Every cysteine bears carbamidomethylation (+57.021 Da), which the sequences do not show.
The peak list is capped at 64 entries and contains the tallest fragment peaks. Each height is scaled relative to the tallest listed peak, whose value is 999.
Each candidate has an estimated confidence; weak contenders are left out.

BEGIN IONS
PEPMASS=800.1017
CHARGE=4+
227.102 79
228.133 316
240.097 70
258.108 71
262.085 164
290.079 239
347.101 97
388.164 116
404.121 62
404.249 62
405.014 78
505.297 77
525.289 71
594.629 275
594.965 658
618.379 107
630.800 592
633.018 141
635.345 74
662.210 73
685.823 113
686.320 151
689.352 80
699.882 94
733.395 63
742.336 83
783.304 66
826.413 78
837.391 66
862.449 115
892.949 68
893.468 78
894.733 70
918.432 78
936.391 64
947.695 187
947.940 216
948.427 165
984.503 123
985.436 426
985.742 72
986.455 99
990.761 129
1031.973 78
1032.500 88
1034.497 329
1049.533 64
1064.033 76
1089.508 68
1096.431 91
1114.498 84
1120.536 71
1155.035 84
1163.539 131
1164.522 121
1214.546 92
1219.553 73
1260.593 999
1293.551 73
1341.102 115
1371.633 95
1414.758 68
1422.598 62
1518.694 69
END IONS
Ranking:
  NICEGGEEMDNKFGVEQPEGDEDLTKEK (99%)
Elemental formula: C131H205N35O54S2
Theoretical neutral mass: 3196.3813 Da
Bond coverage: 14 of 27
Taxon: Mus musculus
Precursor neutral mass: 3196.378 Da
Order not shown by the fragments: N1-I2, G5-E7, D10-F13, G14-Q17, G20-D21, E22-D23, K26-K28
Fragment ions:
- y3, 404.25
- y4, 505.30
- y5, 618.38
- y7, 862.45
- y9, 1034.50
- y10, 1163.54
- y11, 1260.59
- y11(2+), 630.80
- y15(2+), 837.39
- y19(2+), 1089.51
- y20(2+), 1155.04
- y21(2+), 1219.55
- y24(2+), 1341.10
- y26(3+), 990.76
- b2, 228.13
- b3, 388.16
- y12-17, 1371.63
- y12-18(2+), 685.82
- y12-17(2+), 686.32
- internal PE, 227.10
- internal EQ-18, 240.10
- internal EQ, 258.11
- internal CE-28, 262.09
- internal CE, 290.08
- internal CEG, 347.10
- internal CEGG, 404.12

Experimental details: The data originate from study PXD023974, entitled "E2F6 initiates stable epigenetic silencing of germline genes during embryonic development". The sample originates from Mus musculus. Sample details: strain: E14TG2a embryonic stem cells; material: nuclear extract; genotype: control (no tagged E2F6); treatment: anti-HA immunoprecipitation. The spectra were recorded on Q Exactive Plus.